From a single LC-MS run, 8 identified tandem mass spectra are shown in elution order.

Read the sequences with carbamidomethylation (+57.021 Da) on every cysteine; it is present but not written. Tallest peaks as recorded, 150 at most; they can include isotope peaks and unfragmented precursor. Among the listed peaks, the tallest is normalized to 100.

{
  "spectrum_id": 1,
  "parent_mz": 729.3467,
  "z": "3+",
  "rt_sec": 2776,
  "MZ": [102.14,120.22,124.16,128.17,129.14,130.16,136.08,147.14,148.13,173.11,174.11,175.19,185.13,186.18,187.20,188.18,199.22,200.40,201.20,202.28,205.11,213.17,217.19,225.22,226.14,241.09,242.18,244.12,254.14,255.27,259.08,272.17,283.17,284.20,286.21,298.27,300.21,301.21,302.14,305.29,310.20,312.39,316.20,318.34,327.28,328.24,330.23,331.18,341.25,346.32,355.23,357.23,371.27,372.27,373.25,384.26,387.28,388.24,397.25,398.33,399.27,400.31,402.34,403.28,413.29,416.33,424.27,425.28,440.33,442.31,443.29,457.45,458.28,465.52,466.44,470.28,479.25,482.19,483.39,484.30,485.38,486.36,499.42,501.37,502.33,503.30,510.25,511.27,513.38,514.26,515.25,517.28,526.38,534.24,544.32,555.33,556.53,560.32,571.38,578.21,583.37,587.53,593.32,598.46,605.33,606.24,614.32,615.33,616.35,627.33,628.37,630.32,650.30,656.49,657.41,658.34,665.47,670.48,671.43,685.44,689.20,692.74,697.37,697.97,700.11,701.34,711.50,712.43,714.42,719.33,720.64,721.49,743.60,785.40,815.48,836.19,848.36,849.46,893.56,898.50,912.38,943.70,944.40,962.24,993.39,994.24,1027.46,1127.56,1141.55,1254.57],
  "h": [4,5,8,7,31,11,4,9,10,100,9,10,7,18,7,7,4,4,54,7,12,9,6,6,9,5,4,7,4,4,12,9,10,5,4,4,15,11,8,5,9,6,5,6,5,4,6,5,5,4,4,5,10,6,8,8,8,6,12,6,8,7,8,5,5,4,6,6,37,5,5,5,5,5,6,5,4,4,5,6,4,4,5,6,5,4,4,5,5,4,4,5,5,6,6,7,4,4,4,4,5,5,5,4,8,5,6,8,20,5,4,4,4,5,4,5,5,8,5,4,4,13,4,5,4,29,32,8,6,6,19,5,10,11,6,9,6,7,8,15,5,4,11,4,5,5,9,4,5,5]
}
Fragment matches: y1-H2O = 129.14, imm Y = 136.08, y1 = 147.14, a2 = 173.11, b2 = 201.20, a3 = 272.17, b3 = 300.21, y2 = 310.20, a4 = 373.25, y3 = 397.25, y4 = 510.25, b7 = 701.34, y6 = 714.42, y13++ = 743.60, y7 = 815.48, y15++ = 836.19, a9 = 898.50, y17++ = 944.40, b10 or y9-NH3 = 1027.46
Shortlist:
- SIVTDGKPQTDNDTGM[+15.9949]ISYK [99%]

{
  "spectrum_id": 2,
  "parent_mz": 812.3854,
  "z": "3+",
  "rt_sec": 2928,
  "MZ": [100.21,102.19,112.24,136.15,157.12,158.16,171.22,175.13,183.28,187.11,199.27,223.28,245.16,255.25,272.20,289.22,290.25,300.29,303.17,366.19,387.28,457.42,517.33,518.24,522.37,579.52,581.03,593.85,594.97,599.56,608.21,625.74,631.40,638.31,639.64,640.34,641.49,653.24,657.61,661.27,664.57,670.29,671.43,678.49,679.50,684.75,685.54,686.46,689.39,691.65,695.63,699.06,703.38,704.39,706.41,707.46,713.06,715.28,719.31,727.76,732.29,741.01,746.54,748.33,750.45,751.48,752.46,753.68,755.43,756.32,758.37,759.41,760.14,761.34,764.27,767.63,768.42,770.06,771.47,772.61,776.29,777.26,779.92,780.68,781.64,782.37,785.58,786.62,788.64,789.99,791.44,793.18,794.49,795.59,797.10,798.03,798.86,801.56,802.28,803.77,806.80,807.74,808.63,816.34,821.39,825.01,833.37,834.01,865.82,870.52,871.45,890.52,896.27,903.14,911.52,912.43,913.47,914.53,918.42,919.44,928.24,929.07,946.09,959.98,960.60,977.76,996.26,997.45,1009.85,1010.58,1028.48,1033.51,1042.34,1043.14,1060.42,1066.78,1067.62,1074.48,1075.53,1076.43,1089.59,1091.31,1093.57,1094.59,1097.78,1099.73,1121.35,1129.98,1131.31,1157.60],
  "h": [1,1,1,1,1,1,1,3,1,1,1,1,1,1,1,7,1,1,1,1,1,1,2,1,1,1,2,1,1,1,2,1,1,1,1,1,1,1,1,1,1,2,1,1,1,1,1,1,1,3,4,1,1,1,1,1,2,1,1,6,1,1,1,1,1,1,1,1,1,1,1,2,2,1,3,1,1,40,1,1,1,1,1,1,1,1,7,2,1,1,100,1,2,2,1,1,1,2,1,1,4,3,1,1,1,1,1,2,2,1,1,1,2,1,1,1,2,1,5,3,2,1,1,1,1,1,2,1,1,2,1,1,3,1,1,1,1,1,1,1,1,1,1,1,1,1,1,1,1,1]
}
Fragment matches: y1 = 175.13, y2 = 289.22, y13++ = 759.41, b7-H2O = 785.58, b7-H2O M+1 = 786.62, y8 = 913.47, y8 M+1 = 914.53, b8 = 918.42, b8 M+1 = 919.44
Shortlist:
- LGESYRPDGM[+15.9949]RPM[+15.9949]PIGEVENR [90%]

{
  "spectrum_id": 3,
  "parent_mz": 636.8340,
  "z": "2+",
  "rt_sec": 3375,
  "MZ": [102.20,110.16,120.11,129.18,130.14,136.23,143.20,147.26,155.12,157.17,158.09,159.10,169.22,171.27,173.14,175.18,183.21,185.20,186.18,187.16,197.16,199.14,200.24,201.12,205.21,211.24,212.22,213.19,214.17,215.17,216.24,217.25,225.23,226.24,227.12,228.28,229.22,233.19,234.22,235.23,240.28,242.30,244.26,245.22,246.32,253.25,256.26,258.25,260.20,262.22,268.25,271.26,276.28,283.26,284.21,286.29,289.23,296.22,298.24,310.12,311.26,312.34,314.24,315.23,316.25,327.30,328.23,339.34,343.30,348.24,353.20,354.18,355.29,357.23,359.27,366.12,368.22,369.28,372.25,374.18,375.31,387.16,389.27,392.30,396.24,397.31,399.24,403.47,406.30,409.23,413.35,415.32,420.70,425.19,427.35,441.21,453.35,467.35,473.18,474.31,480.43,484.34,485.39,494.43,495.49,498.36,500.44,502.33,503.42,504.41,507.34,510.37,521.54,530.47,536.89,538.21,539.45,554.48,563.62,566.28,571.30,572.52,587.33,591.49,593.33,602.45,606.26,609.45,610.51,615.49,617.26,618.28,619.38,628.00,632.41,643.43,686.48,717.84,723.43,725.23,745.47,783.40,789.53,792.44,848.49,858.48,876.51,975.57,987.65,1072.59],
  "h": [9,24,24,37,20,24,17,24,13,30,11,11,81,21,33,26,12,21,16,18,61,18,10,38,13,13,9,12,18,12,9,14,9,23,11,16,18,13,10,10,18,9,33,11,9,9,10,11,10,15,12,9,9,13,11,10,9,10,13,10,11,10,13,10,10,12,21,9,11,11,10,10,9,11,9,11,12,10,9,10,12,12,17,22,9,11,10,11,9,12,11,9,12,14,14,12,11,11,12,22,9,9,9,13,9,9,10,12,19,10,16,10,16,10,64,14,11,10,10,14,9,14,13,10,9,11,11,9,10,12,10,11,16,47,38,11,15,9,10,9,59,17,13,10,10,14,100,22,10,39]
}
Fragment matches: y1-H2O = 157.17, a2 = 173.14, y1 = 175.18, b2 = 201.12, y2 = 262.22, b3 = 298.24, y3 = 375.31, b4 = 397.31, y4 = 503.42, y9++ = 536.89, precursor-H2O++ = 628.00, y5 = 632.41, y6 = 745.47, y7 = 876.51, y8 = 975.57, y9 = 1072.59
Shortlist:
- AEPVMLEQISR [99%]

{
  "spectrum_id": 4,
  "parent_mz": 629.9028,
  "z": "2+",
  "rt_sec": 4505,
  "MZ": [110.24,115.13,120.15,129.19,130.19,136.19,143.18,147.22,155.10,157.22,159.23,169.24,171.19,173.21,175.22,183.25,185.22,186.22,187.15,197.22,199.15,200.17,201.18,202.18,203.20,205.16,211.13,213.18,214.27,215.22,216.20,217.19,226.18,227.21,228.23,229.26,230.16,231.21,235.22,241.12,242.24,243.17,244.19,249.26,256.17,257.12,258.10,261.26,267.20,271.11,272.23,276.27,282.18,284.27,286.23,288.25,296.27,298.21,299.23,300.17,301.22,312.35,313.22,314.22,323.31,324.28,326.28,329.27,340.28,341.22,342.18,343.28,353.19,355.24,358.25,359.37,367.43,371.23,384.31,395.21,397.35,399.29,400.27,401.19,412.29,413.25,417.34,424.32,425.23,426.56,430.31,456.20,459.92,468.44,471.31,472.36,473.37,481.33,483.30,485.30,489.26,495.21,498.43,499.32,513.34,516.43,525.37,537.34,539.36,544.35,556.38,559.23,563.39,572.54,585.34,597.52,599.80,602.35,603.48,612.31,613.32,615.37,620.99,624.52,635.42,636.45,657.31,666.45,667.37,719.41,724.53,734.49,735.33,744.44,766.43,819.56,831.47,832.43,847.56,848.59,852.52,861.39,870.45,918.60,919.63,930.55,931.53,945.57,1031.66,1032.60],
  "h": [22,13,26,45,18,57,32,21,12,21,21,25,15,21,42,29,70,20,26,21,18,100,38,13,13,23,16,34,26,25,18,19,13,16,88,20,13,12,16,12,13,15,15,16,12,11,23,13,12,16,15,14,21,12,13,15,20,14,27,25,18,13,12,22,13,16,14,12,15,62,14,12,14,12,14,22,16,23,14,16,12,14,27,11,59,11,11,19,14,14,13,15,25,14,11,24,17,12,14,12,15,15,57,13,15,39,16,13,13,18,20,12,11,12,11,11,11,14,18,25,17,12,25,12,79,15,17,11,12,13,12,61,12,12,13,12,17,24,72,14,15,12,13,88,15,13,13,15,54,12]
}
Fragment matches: y1 = 175.22, a2 = 200.17, b2-NH3 = 211.13, b2 = 228.23, y2 = 288.25, b3 = 341.22, a4 or y3-NH3 = 384.31, b4-NH3 = 395.21, b4 = 412.29, b4 M+1 = 413.25, y4 = 498.43, y4 M+1 = 499.32, y9++ = 516.43, b5 = 525.37, precursor-H2O++ = 620.99, b6 = 624.52, y5 = 635.42, y5 M+1 = 636.45, y6 = 734.49, y6 M+1 = 735.33, b7-NH3 = 744.44, y7 = 847.56, y7 M+1 = 848.59, y8 = 918.60, y8 M+1 = 919.63, y9 = 1031.66, y9 M+1 = 1032.60
Shortlist:
- NLLAIVHPILR [99%]

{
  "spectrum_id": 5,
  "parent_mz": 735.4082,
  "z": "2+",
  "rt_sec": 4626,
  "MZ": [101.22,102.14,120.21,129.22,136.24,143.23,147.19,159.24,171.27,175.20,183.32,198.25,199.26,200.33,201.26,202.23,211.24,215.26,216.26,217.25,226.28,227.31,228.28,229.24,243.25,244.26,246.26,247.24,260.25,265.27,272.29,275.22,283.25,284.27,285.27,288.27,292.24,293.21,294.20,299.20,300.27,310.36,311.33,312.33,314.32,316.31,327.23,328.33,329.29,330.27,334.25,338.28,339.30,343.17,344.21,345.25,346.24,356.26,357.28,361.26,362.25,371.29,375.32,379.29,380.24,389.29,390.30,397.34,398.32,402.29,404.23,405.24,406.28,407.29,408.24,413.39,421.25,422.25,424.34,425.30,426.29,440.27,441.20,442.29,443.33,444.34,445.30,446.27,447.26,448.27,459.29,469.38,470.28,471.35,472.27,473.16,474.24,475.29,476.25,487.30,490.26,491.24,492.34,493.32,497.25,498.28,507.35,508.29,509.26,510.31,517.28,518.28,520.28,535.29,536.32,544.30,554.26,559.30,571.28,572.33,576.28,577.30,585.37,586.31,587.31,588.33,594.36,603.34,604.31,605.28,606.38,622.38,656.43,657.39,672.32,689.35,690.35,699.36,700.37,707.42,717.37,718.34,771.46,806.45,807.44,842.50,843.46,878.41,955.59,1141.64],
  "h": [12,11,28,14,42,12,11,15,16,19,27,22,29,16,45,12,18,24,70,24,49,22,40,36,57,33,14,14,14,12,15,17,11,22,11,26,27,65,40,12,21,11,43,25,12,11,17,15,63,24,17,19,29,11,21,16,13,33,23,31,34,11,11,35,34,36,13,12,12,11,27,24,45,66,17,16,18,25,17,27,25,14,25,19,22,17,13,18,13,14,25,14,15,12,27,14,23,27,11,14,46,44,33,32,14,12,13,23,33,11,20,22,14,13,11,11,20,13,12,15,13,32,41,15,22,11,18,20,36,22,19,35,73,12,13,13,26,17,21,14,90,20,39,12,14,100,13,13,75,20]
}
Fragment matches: y1 = 175.20, b2 = 228.28, y2 = 288.27, b3 = 329.29, y3 = 375.32, a4 = 487.30, b4-H2O = 497.25, y5 = 585.37, y5 M+1 = 586.31, y6 = 656.43, y6 M+1 = 657.39, b6 = 699.36, y7 = 771.46, y8 = 842.50, y8 M+1 = 843.46, y9 = 955.59, y10 = 1141.64
Shortlist:
- LNTWIADAPISLR [99%]

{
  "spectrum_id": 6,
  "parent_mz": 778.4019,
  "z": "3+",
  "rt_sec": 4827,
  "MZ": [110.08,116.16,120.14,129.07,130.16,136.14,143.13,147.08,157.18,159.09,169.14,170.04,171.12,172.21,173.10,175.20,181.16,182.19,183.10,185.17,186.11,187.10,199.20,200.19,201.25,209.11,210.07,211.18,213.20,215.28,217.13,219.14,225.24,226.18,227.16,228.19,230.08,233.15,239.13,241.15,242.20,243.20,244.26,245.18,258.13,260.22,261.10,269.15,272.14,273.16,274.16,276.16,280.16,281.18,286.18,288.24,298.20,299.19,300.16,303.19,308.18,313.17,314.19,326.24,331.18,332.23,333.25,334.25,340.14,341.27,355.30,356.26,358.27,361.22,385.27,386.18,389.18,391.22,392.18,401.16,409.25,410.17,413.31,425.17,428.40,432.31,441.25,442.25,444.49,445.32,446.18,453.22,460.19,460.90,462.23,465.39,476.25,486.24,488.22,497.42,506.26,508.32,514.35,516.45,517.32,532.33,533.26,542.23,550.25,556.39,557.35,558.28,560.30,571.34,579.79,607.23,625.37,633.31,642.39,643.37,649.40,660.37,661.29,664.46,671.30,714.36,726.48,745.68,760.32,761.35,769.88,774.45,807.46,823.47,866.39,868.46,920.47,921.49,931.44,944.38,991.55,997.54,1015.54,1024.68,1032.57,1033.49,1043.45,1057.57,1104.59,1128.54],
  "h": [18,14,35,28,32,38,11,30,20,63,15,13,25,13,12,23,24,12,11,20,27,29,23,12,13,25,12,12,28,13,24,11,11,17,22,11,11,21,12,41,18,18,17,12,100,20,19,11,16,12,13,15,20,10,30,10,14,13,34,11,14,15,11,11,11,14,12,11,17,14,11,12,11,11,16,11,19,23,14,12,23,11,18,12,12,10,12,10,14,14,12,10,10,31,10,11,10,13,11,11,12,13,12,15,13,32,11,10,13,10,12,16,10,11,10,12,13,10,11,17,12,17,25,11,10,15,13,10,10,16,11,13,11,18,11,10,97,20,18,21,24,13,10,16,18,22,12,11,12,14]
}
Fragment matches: imm H = 110.08, imm F = 120.14, imm Y = 136.14, y1 = 147.08, imm W = 159.09, a2 = 258.13, y2 = 260.22, b2 = 286.18, y4 = 445.32, y8++ = 460.90, b4 = 488.22, y5-H2O = 514.35, y5 = 532.33, y5 M+1 = 533.26, y6-H2O = 642.39, y6 = 660.37, y7 = 823.47, y8 = 920.47, y8 M+1 = 921.49, y9 = 991.55, y19++ = 1024.68, y10 = 1104.59
Shortlist:
- WVSDAITHTFALAPYQSGQIK [99%]

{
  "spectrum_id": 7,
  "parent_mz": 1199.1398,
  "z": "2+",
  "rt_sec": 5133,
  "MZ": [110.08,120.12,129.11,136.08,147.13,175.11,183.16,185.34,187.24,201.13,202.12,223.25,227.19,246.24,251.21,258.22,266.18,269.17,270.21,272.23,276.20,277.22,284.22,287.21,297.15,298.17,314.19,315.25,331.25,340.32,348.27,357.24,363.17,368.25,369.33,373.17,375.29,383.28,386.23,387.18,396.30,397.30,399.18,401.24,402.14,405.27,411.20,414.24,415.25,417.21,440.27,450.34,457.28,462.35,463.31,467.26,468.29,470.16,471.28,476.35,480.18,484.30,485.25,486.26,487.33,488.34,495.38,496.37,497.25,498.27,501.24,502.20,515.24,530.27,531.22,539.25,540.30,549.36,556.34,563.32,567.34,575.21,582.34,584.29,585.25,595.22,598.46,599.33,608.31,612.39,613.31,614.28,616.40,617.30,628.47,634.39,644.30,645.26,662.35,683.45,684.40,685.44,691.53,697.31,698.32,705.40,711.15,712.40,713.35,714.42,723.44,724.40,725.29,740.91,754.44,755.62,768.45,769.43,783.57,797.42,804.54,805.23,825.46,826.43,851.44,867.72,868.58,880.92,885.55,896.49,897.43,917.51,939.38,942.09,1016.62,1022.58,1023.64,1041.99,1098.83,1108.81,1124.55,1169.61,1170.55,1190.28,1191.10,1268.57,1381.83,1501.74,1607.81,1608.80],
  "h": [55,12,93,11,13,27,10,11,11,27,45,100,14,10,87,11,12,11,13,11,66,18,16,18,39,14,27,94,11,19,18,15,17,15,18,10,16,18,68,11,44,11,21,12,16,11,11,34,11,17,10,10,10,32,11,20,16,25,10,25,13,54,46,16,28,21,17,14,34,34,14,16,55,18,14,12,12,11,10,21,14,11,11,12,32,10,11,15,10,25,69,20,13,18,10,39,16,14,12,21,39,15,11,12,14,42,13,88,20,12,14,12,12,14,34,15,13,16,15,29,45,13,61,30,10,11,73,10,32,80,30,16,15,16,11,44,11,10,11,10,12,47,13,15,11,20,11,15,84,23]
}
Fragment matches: imm H = 110.08, imm F = 120.12, y1 = 175.11, b2 = 202.12, a3 = 287.21, b3-H2O = 297.15, b3 = 315.25, b4-H2O = 368.25, b4 = 386.23, y4-NH3 = 467.26, y4 = 484.30, a5 = 487.33, b5-H2O = 497.25, b5-NH3 = 498.27, b5 = 515.24, y10++ = 585.25, y5 = 612.39, b6-H2O = 644.30, b6 = 662.35, y6 = 683.45, y12++ = 691.53, y7 = 754.44, y7 M+1 = 755.62, y14++ = 804.54, y15++ = 868.58, y8 = 885.55, y16++ = 942.09, b9 = 1016.62, y9 = 1022.58, y9 M+1 = 1023.64, y19++ = 1098.83, y10 = 1169.61, y10 M+1 = 1170.55, precursor-H2O++ = 1190.28, y11 = 1268.57, y12 = 1381.83, y14 = 1607.81, y14 M+1 = 1608.80
Shortlist:
- NSIAEFKPEIVFHMAAQPLVR [99%]

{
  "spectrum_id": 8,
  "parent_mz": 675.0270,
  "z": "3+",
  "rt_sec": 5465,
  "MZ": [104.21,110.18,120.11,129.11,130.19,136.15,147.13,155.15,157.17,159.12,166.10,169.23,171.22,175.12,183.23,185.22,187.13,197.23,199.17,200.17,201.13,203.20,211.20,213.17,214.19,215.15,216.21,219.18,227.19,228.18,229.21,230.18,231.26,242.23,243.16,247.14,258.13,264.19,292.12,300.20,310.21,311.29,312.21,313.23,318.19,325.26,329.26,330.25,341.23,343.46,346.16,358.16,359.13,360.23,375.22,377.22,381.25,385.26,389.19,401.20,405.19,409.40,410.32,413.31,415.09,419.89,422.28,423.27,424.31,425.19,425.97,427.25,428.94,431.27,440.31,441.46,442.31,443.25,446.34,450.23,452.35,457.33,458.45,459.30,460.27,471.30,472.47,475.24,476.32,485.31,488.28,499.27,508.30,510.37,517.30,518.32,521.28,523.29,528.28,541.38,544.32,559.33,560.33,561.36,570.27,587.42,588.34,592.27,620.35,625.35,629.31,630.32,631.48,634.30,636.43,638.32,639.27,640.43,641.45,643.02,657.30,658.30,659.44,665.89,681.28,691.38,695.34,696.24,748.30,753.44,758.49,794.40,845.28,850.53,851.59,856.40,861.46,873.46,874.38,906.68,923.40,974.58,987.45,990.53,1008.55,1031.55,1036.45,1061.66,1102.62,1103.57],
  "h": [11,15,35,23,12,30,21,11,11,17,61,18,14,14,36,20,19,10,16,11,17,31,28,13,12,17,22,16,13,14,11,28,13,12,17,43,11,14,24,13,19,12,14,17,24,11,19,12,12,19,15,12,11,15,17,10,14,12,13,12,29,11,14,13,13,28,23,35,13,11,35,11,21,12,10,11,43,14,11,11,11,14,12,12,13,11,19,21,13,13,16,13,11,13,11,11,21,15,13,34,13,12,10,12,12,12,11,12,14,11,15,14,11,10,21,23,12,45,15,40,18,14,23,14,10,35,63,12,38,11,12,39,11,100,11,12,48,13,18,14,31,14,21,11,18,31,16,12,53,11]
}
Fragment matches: y1-H2O = 157.17, y1 = 175.12, y2-NH3 = 215.15, b2 = 292.12, b3 = 405.19, y8++ = 425.97, y4 = 442.31, y4 M+1 = 443.25, b9++ = 508.30, b4 = 518.32, y5 = 541.38, b11++ = 587.42, y6 = 640.43, y6 M+1 = 641.45, b6 = 748.30, y7 or y15++ = 753.44, b7 = 845.28, y8 = 850.53, y8 M+1 = 851.59, y10 = 1008.55
Shortlist:
- CMIIDDPVAGTPLVVPLGR [99%]

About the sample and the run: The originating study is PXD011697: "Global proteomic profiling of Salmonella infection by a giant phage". Origin (species): Salmonella phage SPN3US. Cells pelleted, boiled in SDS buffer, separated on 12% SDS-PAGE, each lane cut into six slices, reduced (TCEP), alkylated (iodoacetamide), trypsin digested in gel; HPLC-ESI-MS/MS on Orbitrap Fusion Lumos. Recorded for this sample: material: cells; medium: M9CA medium with glucose. Peptides were produced with trypsin as the protease. Tandem mass spectra were obtained on Orbitrap Fusion Lumos. Fragment masses are of low resolution, good to about 0.5 m/z.